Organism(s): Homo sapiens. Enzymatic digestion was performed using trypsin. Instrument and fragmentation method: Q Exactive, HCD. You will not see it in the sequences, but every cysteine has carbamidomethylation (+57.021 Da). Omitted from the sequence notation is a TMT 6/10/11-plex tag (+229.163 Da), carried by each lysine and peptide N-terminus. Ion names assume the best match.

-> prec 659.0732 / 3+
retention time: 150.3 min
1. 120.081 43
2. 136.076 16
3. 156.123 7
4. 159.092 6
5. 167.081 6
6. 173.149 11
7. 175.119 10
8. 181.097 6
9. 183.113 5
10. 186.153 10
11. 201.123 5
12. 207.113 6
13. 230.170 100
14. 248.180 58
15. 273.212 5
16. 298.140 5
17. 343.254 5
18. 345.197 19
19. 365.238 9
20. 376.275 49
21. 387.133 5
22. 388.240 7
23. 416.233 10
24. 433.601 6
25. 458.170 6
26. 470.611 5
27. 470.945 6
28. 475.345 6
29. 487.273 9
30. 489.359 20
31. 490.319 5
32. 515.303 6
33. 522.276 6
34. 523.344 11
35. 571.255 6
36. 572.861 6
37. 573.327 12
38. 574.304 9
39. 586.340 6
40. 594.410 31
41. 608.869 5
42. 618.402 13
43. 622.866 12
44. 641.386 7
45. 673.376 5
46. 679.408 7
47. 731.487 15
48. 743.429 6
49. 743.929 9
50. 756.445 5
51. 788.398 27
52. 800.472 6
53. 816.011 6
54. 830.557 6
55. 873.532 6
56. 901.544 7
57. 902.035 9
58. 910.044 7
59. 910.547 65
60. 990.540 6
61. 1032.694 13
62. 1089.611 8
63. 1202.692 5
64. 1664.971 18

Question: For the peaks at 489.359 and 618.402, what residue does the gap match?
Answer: The interval measures 129.043 and matches glutamate (E), residue mass 129.043.

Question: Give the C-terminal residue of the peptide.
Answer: K, that is, lysine.

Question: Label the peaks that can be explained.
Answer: y1+ +K (376.275); y2+ +L (489.359); y3+ +E (618.402); y4+ +L (731.487); y5+ +V (830.557); y6++ +K (594.410); y11++ (816.011); b1+ +D (345.197); b2+ +A (416.233); b3+ +A (487.273); b4+ +S (574.304); b5+ +V (673.376); b6+ +D (788.398); b7++ +K (573.327); b8++ +V (622.866); b9++ +L (679.408); b10++ +E (743.929); b11++ +L (800.472); a2+ (388.240); cleaved tag (230.170)

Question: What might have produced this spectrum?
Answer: DAASVDKVLELK
Confidence in the match: confident, 99%

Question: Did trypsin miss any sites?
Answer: 1, after K7.

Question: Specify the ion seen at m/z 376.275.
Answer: For m/z 376.275, the assignment is y1+: the last residue (K), charge 1+.

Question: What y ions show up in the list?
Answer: y1, y2, y3, y4, y5, y6 and y11.